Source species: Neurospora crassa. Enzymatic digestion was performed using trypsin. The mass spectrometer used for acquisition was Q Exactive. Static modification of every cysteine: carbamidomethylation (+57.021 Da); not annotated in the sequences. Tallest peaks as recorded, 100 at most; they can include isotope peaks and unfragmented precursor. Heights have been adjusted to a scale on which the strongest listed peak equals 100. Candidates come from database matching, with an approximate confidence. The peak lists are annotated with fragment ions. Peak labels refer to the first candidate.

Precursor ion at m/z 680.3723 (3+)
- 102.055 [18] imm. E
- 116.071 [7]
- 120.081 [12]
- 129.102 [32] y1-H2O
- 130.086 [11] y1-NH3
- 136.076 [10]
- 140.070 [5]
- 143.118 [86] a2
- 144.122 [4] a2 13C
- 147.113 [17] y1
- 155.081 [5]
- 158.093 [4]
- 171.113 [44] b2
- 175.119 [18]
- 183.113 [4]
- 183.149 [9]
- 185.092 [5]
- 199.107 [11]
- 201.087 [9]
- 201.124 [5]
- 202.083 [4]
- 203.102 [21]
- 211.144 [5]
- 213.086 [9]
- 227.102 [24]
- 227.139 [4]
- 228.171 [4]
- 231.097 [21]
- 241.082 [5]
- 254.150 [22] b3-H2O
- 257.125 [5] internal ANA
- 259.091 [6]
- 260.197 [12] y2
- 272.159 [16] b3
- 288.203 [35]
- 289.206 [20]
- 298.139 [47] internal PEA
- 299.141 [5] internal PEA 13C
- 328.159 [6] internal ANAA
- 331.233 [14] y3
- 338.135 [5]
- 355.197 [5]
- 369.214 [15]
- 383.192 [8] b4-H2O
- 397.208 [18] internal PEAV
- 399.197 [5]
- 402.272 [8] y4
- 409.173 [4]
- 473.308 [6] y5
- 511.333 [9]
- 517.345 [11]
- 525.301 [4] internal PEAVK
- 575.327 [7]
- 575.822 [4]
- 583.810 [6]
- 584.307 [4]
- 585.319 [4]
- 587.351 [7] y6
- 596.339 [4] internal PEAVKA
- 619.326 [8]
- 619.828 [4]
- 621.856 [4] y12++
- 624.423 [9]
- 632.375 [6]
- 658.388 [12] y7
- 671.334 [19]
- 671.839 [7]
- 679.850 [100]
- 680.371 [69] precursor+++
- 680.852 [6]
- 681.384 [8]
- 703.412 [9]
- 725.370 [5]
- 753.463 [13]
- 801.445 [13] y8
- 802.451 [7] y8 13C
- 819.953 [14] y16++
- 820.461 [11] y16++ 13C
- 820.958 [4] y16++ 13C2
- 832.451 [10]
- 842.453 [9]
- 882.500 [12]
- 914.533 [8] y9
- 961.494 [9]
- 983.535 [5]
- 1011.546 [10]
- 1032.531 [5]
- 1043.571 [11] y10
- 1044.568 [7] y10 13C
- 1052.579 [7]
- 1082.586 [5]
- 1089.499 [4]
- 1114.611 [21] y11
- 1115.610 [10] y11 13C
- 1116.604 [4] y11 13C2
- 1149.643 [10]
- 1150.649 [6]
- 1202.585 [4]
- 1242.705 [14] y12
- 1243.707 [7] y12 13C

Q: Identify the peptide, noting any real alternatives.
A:
  AVTEPEAVKAELE[Methyl]ANAAAIK (prob. 90%)

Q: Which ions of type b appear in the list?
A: b2 and b3.

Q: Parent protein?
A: 5-methyltetrahydropteroyltriglutamate--homocysteine S-methyltransferase (met-8, Q1K5P6), residues 370 to 389.